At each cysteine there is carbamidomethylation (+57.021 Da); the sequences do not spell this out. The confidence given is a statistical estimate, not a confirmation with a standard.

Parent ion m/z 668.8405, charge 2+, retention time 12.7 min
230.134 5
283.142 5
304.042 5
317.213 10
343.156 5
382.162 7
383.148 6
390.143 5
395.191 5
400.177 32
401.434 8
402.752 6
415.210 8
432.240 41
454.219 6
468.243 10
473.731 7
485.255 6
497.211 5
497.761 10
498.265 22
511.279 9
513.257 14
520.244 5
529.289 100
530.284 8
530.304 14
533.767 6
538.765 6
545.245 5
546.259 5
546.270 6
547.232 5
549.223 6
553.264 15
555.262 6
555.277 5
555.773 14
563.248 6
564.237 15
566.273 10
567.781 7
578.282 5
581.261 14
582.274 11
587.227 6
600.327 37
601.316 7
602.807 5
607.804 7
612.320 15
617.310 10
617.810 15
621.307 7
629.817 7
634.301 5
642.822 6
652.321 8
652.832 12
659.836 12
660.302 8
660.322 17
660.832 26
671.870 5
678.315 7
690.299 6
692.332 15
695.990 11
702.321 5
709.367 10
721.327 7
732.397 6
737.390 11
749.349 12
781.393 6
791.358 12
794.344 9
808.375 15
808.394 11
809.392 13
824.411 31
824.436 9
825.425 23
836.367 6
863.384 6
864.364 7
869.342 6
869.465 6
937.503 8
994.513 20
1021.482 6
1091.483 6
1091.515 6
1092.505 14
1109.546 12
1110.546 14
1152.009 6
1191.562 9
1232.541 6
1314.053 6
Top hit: NLDGISHAPN[Deamidated]AVK - probable, 95%
Monoisotopic mass: 1335.6783 Da; Precursor error: -8.8 ppm; Share of listed intensity explained: 41%; Measured neutral mass: 1335.666 Da
Peak assignments: 529.289 is y5, 432.240 is y4, 600.327 is y6, 400.177 is b4, 994.513 is y10, 660.322 is precursor-NH3 2+, 1110.546 is y11 iso1, 1092.505 is y11-NH3, 513.257 is b5, 791.358 is b8-NH3, 659.836 is precursor-H2O 2+, 1109.546 is y11, 582.274 is b6-H2O, 737.390 is y7, 808.394 is b8, 317.213 is y3, 497.761 is y10 2+, 824.436 is y8, 937.503 is y9, 415.210 is y4-NH3, 382.162 is b4-H2O, 383.148 is b4-NH3, 546.270 is y11-H2O 2+, 1091.515 is b11, 555.277 is y11 2+, 546.259 is b11 2+, 602.807 is y12-H2O 2+, 343.156 is b3

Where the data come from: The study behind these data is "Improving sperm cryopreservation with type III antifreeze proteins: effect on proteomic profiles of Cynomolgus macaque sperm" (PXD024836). The peptides come from proteins digested with trypsin. Instrument used: timsTOF Pro.